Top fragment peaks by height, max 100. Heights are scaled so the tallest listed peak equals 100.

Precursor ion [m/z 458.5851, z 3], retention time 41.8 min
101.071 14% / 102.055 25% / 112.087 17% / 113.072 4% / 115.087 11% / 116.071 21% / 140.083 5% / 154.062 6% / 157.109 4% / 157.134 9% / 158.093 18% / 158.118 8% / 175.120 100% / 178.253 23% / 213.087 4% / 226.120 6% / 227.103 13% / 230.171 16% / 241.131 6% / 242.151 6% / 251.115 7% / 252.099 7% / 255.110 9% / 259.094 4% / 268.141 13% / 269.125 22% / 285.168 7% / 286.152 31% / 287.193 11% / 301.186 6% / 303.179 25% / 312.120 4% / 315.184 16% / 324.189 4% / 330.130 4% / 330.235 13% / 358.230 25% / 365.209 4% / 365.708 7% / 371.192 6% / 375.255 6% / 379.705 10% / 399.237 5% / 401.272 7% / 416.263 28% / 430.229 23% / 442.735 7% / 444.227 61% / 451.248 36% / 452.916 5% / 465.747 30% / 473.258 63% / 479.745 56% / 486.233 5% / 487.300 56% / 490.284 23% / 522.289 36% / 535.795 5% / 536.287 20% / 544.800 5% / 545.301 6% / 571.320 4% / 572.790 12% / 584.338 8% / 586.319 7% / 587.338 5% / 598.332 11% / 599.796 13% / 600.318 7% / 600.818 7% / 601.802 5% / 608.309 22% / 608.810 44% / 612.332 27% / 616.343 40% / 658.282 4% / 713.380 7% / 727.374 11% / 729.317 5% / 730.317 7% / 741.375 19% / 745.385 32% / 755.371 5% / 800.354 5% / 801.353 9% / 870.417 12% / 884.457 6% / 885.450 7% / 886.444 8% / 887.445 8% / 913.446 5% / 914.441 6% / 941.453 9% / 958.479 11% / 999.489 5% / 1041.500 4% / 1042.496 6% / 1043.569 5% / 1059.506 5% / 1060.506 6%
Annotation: 175.12 y1, 303.18 y2, 416.26 y3, 487.30 y4, 616.34 y5, 745.39 y6, 451.25 y7(2+), 287.19 b1, 358.23 b2, 473.26 b3, 315.18 b4(2+), 379.71 b5(2+), 887.45 b6, 444.23 b6(2+), 958.48 b7, 479.75 b7(2+), 536.29 b8(2+), 600.32 b9(2+), 157.11 y1-H2O, 158.09 y1-NH3, 285.17 y2-H2O, 286.15 y2-NH3, 399.24 y3-NH3, 598.33 y5-H2O, 727.37 y6-H2O, 884.46 y7-NH3, 442.74 y7-NH3(2+), 999.49 y8-NH3, 612.33 b4-NH3, 741.38 b5-NH3, 371.19 b5-NH3(2+), 870.42 b6-NH3, 941.45 b7-NH3, 330.24 a2, 242.15 internal IQ, 259.09 internal EE, 312.12 internal EEA-H2O, 330.13 internal EEA, 486.23 internal REEA, 101.07 imm. Q, 102.06 imm. E, 112.09 imm. R-NH3, 230.17 tag ion, 600.82 b9(2+) iso1
Proposed sequence: [+229.1629]-GADREEAIQR
How sure: high
Modifications: a TMT 6/10/11-plex tag on the N-terminus
Error: +5.3 ppm
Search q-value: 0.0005
Protein's organism: Desulfitobacterium hafniense
Peptide ends: one end was not made by the enzyme
Residues the ladder does not order: none

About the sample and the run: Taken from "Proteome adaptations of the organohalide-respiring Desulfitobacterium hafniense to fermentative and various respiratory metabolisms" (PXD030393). The sample was sourced from Desulfitobacterium hafniense DCB-2. Conditions of this sample: strain: DCB-2; material: cells; extract: OFF-Gel peptide fraction; fraction: 02. Proteins were digested with trypsin. Instrument used: Orbitrap Fusion Lumos. Fragmentation used: HCD.